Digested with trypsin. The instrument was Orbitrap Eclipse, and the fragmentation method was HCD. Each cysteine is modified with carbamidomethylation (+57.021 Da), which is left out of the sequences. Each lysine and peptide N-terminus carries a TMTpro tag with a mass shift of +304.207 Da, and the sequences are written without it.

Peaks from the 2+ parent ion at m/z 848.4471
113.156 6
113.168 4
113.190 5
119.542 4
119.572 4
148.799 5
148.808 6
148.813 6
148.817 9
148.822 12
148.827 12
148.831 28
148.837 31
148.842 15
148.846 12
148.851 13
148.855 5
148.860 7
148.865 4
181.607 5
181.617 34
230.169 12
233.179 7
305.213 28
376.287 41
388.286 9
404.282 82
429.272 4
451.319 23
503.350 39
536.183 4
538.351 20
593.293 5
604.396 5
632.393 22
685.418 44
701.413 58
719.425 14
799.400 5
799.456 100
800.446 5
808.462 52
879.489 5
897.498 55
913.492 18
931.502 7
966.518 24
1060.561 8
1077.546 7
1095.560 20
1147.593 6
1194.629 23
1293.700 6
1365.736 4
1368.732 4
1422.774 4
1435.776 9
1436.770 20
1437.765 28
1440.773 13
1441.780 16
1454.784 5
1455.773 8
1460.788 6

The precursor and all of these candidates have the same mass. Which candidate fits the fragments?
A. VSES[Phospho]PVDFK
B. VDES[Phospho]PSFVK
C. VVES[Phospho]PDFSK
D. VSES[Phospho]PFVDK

Pick C, VVES[Phospho]PDFSK. b and y ion matches: 2 for A, 2 for B, 8 for C and 2 for D.

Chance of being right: 99%
Fragment annotation: parent-98^2 (799.456), b1 (404.282), b4-98 (701.413), y5 (897.498), y3 (685.418), a1 (376.287), b2 (503.350), intact tag (305.213), y6-98 (966.518), y1 (451.319), y8-98 (1194.629), b3 (632.393), y2 (538.351), y7-98 (1095.560), b6-98 (913.492), b7-98 (1060.561), b8-98 (1147.593), y4 (800.446), y5-18 (879.489), a3 (604.396)